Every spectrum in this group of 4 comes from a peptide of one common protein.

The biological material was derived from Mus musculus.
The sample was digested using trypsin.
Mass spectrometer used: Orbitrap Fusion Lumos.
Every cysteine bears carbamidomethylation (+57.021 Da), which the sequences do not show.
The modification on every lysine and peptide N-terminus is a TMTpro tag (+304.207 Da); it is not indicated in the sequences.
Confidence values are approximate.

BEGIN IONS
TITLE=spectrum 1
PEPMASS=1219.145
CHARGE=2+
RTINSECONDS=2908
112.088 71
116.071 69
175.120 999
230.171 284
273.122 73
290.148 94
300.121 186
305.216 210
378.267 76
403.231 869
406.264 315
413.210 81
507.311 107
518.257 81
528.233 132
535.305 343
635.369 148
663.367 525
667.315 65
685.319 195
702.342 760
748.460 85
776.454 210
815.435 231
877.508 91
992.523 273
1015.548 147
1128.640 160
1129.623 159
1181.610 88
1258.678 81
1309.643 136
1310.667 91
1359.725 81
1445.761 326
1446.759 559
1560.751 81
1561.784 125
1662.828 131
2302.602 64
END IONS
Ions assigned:
- 175.12: y1
- 290.15: y2
- 403.23: y3
- 518.26: y4
- 702.34: y6
- 815.44: y7
- 1015.55: y9
- 1128.64: y10
- 1445.76: y13
- 1560.75: y14
- 406.26: b1
- 535.31: b2
- 663.37: b3
- 776.45: b4
- 877.51: b5
- 992.52: b6
- 1309.64: b9
- 273.12: y2-NH3
- 685.32: y6-NH3
- 378.27: a1
- 507.31: a2
- 635.37: a3
- 748.46: a4
- 300.12: PSD internal
- 528.23: PSDID internal
- 112.09: immonium R-NH3
- 305.22: whole tag
- 1446.76: y13 13C
Proposed sequence: TEQLTDSTEISLLPSDIDR, secure

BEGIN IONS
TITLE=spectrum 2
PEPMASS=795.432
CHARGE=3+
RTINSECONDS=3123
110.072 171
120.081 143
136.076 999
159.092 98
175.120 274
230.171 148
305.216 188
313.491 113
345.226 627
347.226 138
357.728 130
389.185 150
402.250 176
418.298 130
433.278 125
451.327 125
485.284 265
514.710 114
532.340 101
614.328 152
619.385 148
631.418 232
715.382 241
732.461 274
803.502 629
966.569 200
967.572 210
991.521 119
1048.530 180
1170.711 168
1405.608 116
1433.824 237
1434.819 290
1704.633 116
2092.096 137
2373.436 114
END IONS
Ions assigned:
- 175.12: y1
- 485.28: y4
- 614.33: y5
- 715.38: y6
- 991.52: y8
- 1048.53: y9
- 433.28: b1
- 532.34: b2
- 619.39: b3
- 732.46: b4
- 803.50: b5
- 966.57: b6
- 136.08: immonium Y
- 305.22: whole tag
- 967.57: b6 13C
Proposed sequence: QVSLAYVEAAGYLTEPVNR, secure

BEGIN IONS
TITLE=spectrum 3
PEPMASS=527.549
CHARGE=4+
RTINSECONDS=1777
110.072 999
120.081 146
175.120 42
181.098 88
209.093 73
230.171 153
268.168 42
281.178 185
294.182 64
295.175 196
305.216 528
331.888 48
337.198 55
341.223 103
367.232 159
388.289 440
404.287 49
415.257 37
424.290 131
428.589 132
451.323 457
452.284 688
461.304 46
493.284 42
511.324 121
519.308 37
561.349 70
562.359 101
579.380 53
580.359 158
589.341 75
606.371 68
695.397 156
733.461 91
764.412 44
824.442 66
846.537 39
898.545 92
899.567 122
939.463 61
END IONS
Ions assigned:
- 451.32: y1
- 580.36: y2
- 695.40: y3
- 824.44: y4
- 939.46: y5
- 452.28: b1
- 589.34: b2
- 295.18: b2 2+
- 511.32: b3 2+
- 341.22: b3 3+
- 428.59: b5 3+
- 764.41: b7 2+
- 562.36: y2-H2O
- 424.29: a1
- 561.35: a2
- 110.07: immonium H
- 120.08: immonium F
- 305.22: whole tag
Proposed sequence: FHKFDEDEK, secure

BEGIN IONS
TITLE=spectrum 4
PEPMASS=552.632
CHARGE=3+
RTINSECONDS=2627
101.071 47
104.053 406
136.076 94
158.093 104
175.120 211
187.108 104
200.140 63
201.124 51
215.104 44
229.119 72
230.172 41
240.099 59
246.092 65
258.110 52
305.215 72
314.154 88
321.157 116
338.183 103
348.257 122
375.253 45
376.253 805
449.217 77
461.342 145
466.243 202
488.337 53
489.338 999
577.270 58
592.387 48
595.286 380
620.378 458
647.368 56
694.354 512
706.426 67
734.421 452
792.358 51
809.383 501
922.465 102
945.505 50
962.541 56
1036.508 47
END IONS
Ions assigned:
- 175.12: y1
- 338.18: y2
- 466.24: y3
- 595.29: y4
- 694.35: y5
- 809.38: y6
- 922.47: y7
- 1036.51: y8
- 376.25: b1
- 489.34: b2
- 620.38: b3
- 734.42: b4
- 962.54: b6
- 158.09: y1-NH3
- 321.16: y2-NH3
- 449.22: y3-NH3
- 577.27: y4-H2O
- 792.36: y6-NH3
- 945.51: b6-NH3
- 348.26: a1
- 461.34: a2
- 592.39: a3
- 706.43: a4
- 187.11: DV-CO internal
- 201.12: LD-CO internal
- 215.10: DV internal
- 229.12: LD internal
- 240.10: EQ-H2O internal
- 246.09: MN internal
- 258.11: EQ internal
- 101.07: immonium Q
- 104.05: immonium M
- 136.08: immonium Y
- 305.22: whole tag
Proposed sequence: AIMNLDVEQYR, secure

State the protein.
Glycerol-3-phosphate dehydrogenase, mitochondrial (Gpd2, Q64521).

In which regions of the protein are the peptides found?
QVSLAYVEAAGYLTEPVNR (34-52), AIMNLDVEQYR (125-135), TEQLTDSTEISLLPSDIDR (609-627), FHKFDEDEK (632-640).

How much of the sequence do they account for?
Together they cover 58 out of 727 residues (8%).